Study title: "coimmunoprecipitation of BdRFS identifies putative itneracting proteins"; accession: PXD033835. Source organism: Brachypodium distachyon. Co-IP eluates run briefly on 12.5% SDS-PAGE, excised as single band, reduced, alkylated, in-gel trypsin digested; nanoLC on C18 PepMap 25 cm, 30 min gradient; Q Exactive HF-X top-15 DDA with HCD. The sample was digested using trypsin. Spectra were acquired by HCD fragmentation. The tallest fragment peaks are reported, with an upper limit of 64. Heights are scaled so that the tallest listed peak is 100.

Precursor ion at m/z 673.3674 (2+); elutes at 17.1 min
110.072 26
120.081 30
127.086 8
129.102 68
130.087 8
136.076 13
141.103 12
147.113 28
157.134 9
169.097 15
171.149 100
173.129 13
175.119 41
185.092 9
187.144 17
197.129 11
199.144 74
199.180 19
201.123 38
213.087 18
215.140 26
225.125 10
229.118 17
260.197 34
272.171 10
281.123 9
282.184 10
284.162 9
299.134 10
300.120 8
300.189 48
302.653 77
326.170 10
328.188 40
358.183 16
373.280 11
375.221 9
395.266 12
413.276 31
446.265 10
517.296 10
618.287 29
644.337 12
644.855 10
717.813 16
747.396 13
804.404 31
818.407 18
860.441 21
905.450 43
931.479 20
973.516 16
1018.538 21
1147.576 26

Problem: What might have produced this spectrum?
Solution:
- VVELTGETAADLK, 99%

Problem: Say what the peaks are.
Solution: 129.102 = y1-H2O, 130.087 = y1-NH3, 147.113 = y1, 171.149 = a2, 199.144 = b2, 260.197 = y2, 300.189 = a3, 328.188 = b3, 375.221 = y3, 446.265 = y4, 517.296 = y5, 747.396 = y7, 804.404 = y8, 905.450 = y9, 1018.538 = y10, 1147.576 = y11

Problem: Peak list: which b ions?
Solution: b2 and b3.

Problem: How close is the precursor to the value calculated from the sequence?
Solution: The theoretical value, m/z 673.3641, yields a relative error of +4.9 ppm.

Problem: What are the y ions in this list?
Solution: y1, y2, y3, y4, y5, y7, y8, y9, y10 and y11.

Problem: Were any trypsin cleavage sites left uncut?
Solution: No missed cleavages.